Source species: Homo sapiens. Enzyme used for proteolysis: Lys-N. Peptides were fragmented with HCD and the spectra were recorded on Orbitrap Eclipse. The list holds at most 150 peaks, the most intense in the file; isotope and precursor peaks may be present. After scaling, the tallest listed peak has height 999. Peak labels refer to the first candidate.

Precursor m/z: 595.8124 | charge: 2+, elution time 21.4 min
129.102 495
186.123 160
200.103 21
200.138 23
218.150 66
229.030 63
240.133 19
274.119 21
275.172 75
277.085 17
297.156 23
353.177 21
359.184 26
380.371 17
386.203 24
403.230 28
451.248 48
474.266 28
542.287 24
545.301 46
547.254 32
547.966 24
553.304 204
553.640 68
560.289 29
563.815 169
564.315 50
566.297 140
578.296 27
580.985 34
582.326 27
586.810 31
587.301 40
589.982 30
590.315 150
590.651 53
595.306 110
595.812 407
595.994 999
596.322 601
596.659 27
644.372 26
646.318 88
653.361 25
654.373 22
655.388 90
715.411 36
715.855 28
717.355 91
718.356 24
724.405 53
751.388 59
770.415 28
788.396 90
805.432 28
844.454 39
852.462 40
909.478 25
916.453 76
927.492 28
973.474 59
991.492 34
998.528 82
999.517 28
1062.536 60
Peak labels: 218.150: y2+, 275.172: y3+, 403.230: y4+, 474.266: y5+, 545.301: y6+, 644.372: y7+, 715.411: y8+, 844.454: y9+, 991.492: y10+, 1062.536: y11+, 200.138: b2+, 547.254: b5+, 646.318: b6+, 717.355: b7+, 359.184: b7++, 788.396: b8+, 916.453: b9+, 973.474: b10+, 386.203: y4-NH3+, 927.492: y10-CH4SO+, 998.528: y11-CH4SO+, 582.326: b6-CH4SO+, 653.361: b7-CH4SO+, 852.462: b9-CH4SO+, 909.478: b10-CH4SO+, 542.287: b11-H2O++, 563.815: p-CH4SO++, 586.810: p-H2O++, 587.301: p-NH3++, 595.812: p++, 564.315: p-CH4SO++ isotope, 718.356: b7+ isotope
Proposed peptide: KAM(ox)EAVAAQGKA (confidence 0.99)
Molecular formula: C49H87N15O17S; Monoisotopic mass: 1189.6125 Da; Share of listed intensity explained: 34%; Bonds covered: 10 of 11; Observed mass: 1189.610 Da; Residues the ladder does not order: K11-A12